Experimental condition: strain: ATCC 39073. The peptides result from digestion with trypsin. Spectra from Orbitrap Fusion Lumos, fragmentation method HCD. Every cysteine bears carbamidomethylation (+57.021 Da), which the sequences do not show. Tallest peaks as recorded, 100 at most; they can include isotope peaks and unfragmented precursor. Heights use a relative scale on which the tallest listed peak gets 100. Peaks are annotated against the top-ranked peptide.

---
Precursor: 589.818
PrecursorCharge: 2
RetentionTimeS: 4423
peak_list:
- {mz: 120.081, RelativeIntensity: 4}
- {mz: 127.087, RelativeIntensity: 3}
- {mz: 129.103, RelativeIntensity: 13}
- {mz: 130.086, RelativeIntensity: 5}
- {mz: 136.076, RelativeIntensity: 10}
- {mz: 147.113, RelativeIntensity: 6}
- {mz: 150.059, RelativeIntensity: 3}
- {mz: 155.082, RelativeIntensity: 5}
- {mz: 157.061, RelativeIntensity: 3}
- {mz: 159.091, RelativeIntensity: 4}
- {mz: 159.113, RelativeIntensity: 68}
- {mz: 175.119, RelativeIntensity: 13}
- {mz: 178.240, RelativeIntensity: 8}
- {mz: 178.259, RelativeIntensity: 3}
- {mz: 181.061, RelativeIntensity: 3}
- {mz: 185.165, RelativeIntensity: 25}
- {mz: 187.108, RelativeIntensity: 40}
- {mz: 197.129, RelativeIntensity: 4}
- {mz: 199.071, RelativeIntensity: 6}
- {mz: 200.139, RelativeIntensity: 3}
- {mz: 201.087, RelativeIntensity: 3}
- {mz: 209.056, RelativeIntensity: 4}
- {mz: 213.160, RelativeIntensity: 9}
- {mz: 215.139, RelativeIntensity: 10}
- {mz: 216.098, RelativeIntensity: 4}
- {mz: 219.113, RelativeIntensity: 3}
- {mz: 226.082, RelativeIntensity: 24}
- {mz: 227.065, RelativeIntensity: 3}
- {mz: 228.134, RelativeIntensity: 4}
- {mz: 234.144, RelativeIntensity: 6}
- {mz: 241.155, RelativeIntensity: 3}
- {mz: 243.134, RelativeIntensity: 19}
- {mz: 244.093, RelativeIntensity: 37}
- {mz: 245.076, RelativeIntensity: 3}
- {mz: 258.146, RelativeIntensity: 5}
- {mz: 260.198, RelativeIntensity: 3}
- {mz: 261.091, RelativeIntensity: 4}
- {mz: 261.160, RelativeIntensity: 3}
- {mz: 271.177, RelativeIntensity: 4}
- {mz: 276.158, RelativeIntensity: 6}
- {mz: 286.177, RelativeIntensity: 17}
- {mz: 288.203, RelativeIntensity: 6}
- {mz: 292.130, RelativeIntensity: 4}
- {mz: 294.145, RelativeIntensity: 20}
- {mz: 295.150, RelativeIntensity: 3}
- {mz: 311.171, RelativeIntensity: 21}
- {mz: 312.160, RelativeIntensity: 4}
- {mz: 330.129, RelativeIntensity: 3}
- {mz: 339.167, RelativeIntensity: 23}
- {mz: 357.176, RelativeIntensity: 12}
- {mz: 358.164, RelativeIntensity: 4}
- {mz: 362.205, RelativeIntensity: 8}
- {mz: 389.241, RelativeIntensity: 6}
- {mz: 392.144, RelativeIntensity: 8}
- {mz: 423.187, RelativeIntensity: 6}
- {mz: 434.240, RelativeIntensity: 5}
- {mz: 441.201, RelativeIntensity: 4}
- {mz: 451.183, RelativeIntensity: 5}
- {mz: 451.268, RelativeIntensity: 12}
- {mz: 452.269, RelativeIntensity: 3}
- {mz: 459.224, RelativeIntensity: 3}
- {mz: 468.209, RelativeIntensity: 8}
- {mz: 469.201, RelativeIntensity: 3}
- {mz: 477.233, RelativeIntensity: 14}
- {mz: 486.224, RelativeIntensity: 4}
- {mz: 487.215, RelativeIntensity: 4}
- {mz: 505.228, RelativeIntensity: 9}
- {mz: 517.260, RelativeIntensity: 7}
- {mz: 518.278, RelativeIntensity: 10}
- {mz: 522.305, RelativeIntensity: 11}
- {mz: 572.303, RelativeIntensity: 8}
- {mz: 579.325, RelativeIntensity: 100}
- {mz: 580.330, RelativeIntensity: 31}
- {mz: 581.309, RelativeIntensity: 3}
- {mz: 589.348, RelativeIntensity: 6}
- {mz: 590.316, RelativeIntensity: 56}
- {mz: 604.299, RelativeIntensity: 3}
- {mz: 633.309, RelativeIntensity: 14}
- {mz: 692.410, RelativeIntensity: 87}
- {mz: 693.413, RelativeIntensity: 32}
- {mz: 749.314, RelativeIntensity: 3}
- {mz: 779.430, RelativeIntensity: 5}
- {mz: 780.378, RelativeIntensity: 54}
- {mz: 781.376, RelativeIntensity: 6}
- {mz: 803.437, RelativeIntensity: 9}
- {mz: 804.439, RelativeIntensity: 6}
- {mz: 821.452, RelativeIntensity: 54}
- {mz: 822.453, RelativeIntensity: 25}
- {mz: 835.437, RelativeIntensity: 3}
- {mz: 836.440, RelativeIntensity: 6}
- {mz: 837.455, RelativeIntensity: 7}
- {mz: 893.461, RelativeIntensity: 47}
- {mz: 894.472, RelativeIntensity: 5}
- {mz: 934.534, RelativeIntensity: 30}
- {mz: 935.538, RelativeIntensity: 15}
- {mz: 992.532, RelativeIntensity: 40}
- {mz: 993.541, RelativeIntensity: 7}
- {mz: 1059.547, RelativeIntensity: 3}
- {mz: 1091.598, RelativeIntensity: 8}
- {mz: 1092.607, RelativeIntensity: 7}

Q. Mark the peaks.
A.
Imm-F 120.081
y1-H2O 129.103
y1-NH3 130.086
y1 147.113
a2 159.113
b2 187.108
y2-H2O 258.146
y2 276.158
b3 286.177
int(DEI) 358.164
y3 389.241
int(FDE) 392.144
int(LFDE) 505.228
y4 518.278
parent-NH3(2+) 581.309
y5 633.309
y6 780.378
y6 iso1 781.376
y7 893.461
y7 iso1 894.472
y8 992.532
y8 iso1 993.541
y9 1091.598
y9 iso1 1092.607

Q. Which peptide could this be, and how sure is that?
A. SVVLFDEIEK, 0.99
Likely co-fragmented peptide: ENLELGAYLR (2+), giving y1 175.119, b2 244.093, y2 288.203, b3 357.176, y3 451.268, y4 522.305, y5 579.325, y6 692.410, y7 821.452, y8 934.534